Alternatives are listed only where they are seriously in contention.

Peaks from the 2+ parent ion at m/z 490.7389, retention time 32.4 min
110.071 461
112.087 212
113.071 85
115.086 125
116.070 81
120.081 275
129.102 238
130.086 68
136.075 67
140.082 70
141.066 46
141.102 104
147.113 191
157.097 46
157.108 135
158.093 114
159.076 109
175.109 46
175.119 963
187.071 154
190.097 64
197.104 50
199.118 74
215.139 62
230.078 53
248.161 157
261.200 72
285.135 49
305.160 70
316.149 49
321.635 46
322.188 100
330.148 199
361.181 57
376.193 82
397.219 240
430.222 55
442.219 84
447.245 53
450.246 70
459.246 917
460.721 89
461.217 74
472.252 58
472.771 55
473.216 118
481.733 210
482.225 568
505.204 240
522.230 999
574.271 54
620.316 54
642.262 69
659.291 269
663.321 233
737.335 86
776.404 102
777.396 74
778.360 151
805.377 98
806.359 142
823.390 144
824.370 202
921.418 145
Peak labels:
* 175.119 = y1 +R
* 322.188 = y2 +F
* 459.246 = y3 +H
* 574.271 = y4 +D
* 737.335 = y5 +Y
* 824.370 = y6 +S
* 522.230 = b4
* 659.291 = b5 +H
* 330.148 = b5²⁺
* 806.359 = b6 +F
* 157.108 = y1-H2O
* 158.093 = y1-NH3
* 305.160 = y2-NH3
* 442.219 = y3-NH3
* 505.204 = b4-NH3
* 642.262 = b5-NH3
* 321.635 = b5-NH3²⁺
* 778.360 = a6
* 481.733 = prec-H2O²⁺
* 482.225 = prec-NH3²⁺
* 285.135 = internal HF
* 110.071 = imm. H
* 112.087 = imm. R-NH3
* 120.081 = imm. F
* 136.075 = imm. Y
Hits:
1) RSYDHFR (confidence 0.99)
Molecular formula: C43H61N15O12; Calculated monoisotopic mass: 979.4624 Da; Precursor mass error: +0.9 ppm; Explained intensity: 64%; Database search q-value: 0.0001; Species: Dehalobacter restrictus; Precursor neutral mass: 979.463 Da; Order not shown by the fragments: none

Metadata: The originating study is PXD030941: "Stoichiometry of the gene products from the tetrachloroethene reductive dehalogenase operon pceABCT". Sample: Dehalobacter restrictus. The digestion used trypsin. Peptides were fragmented with HCD and the spectra were recorded on Orbitrap Exploris 480.